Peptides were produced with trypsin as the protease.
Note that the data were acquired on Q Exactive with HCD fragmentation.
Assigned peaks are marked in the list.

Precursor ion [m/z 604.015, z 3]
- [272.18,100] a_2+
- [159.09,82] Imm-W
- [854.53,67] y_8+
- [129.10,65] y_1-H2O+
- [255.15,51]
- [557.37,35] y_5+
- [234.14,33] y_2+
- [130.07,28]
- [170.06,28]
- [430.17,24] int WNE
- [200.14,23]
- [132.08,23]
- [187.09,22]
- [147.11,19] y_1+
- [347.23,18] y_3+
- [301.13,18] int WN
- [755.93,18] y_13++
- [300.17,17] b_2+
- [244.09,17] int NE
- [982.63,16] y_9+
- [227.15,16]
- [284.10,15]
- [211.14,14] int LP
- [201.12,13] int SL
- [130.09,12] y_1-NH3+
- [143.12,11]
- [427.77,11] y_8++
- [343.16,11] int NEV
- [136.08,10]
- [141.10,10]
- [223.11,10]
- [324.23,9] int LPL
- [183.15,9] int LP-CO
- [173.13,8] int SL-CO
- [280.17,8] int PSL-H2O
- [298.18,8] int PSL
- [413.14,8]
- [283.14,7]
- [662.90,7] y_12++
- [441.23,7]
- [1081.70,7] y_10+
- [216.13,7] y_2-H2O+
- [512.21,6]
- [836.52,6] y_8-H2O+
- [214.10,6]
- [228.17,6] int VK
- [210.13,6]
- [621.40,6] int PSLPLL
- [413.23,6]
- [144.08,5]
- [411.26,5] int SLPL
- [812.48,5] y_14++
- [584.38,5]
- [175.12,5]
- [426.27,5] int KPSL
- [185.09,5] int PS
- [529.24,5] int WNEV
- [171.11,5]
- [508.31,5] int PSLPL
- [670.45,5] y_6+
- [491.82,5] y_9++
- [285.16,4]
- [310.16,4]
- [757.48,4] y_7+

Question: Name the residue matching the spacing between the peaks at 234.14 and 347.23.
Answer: The gap comes to 113.09. The residue that fits is leucine or isoleucine (L/I), residue mass 113.08.

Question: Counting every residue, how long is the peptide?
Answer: The peptide has 15 residues.

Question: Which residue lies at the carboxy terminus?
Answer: Lysine (K).

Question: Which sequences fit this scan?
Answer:
1. WIWNEVKPSLPLLSK (99%)